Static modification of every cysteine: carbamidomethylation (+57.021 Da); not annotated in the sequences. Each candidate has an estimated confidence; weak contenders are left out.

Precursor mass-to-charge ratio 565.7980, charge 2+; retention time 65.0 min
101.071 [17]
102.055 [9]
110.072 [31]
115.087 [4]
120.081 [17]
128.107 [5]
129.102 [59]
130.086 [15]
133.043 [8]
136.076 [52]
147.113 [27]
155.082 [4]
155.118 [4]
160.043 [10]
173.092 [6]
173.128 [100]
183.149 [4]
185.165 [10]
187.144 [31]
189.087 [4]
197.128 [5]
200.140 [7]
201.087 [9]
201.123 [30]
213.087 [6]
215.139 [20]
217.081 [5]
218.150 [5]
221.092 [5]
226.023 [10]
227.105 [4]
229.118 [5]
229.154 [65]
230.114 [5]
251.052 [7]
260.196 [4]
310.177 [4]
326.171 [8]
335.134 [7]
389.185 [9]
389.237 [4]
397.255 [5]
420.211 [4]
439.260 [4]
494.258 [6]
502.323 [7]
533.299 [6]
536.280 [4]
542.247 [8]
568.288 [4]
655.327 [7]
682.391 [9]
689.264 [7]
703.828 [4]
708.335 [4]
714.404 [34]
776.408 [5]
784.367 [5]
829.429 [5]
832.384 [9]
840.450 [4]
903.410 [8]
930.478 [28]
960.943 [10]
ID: TVTDPDLIEK - firm, 98%
Mods: none | Bonds covered: 6 of 9 | Protein's organism: Homo sapiens | Termini: one end was not made by the enzyme
Peak assignments: [(102.055, "immonium E"), (129.102, "y1-H2O"), (130.086, "y1-NH3"), (147.113, "y1"), (173.128, "a2"), (201.123, "b2"), (326.171, "internal PDL"), (389.237, "y3"), (502.323, "y4"), (714.404, "y6"), (829.429, "y7"), (930.478, "y8")]

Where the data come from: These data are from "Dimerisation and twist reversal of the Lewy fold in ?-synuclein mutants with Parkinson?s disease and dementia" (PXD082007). The biological source of the sample is Homo sapiens. Recorded for this sample: material: brain; extract: sarkosyl-insoluble fraction; method: label-free LC-MS/MS, Q Exactive Plus. Protein digestion was performed with trypsin. Method used for fragmentation: HCD.